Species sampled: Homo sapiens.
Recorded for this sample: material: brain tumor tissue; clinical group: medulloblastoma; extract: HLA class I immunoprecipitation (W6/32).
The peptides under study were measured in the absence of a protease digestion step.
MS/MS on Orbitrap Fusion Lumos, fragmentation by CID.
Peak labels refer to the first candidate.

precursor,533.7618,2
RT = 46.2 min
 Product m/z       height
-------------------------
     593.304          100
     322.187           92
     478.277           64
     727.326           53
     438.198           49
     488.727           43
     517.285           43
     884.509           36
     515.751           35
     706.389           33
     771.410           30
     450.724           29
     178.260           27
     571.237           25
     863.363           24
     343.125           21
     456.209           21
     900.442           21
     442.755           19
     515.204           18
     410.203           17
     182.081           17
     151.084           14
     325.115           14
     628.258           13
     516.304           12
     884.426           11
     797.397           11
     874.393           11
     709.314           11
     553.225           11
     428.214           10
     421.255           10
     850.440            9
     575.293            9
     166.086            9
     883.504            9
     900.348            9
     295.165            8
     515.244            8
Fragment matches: {"y_5": 593.30, "y_2": 322.19, "y_4": 478.28, "b_8-H2O": 727.33, "y_6": 706.39, "b_6-H2O": 571.24, "b_4-H2O": 343.13, "b_5-H2O": 456.21, "b_7-H2O": 628.26, "b_9-H2O": 874.39, "y_3": 421.26, "y_8": 850.44, "y_5-H2O": 575.29}
Candidate: ESGSLDGVFR
Confidence in the match: secure
Other contenders: n/a
Precursor error: -0.0 ppm
Share of listed intensity explained: 46%
Backbone bonds with an ion: 6 of 9
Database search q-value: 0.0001
Species: Homo sapiens
Measured neutral mass: 1065.509 Da